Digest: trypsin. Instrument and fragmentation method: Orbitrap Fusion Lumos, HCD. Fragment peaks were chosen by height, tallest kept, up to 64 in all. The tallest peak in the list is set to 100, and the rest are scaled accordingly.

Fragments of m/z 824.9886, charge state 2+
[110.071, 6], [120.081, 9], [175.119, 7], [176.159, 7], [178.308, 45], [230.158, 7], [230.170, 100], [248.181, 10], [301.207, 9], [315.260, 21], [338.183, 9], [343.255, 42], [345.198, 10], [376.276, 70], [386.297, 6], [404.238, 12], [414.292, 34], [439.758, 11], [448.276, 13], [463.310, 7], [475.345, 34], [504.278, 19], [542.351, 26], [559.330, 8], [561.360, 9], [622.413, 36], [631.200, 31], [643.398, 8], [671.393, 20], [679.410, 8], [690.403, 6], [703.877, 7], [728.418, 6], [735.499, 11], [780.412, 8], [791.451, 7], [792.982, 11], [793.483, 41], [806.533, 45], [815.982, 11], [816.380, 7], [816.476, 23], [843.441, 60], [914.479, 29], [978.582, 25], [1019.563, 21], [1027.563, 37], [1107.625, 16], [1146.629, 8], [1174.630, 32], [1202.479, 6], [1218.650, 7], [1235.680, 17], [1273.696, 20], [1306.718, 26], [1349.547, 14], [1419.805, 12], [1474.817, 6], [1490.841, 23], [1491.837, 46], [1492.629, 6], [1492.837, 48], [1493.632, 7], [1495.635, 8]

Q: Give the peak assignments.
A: 376.276 y1 +K[TMT6plex] | 475.345 y2 +V | 622.413 y3 +F | 735.499 y4 +L | 806.533 y5 +A | 978.582 y7 +GD | 1107.625 y8 +E | 1235.680 y9 +Q | 1306.718 y10 +A | 343.255 b1 +[TMT6plex]-L | 414.292 b2 +A | 542.351 b3 +Q | 671.393 b4 +E | 728.418 b5 +G | 843.441 b6 +D | 914.479 b7 +A | 1027.563 b8 +L | 1174.630 b9 +F | 1273.696 b10 +V | 1218.650 y9-NH3 | 315.260 a1 | 386.297 a2 | 643.398 a4 | 1146.629 a9 | 815.982 precursor-H2O++ | 816.476 precursor-NH3++ | 120.081 imm F | 230.170 whole tag

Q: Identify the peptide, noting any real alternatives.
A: [TMT6plex]-LAQEGDALFVK[TMT6plex] - 0.99

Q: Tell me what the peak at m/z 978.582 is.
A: The ion y7 gives the peak at m/z 978.582; it corresponds to the last 7 residues (GDALFVK), charge 1+.